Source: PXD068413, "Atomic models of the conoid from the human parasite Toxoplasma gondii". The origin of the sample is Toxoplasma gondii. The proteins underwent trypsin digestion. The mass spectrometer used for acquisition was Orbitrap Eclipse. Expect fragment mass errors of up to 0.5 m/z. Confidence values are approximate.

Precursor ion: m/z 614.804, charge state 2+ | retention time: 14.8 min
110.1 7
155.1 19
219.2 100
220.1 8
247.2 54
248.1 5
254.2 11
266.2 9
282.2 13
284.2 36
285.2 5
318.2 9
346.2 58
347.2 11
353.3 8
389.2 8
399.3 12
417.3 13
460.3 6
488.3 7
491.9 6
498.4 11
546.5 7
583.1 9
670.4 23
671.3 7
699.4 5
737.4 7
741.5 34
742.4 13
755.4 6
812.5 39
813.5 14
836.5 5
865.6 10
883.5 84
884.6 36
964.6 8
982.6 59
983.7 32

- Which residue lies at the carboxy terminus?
  Lysine, K.

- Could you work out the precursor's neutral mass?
  Mass (neutral) 1227.593 Da, computed as (m/z − 1.00728) × 2.

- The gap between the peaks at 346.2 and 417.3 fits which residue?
  The gap comes to 71.1. The residue that fits is alanine (A), residue mass 71.0.

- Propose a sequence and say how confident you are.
  M[+15.9949]VVAAAGDVDHK
Match confidence: 99%

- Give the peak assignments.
  a2+ = 219.2; y9+ = 883.5; y10+ = 982.6; b3+ = 346.2; b2+ = 247.2; y8+ = 812.5; y2+ = 284.2; y9+ isotope = 884.6; y7+ = 741.5; y10+ isotope = 983.7; y6+ = 670.4; y8+ isotope = 813.5; b4+ = 417.3; y7+ isotope = 742.4; y3+ or b4-H2O+ = 399.3; y4+ = 498.4; y9-H2O+ = 865.6; a3+ = 318.2; y2-H2O+ = 266.2; y10-H2O+ = 964.6; a4+ = 389.2; b5+ = 488.3; imm H = 110.1; y6+ isotope = 671.3; y10++ = 491.9; a5+ = 460.3

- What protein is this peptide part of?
  Peptidase M16 family potein, putative (TGME49_236210, A0A125YS93), residues 251 to 262.

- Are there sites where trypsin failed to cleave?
  No, none.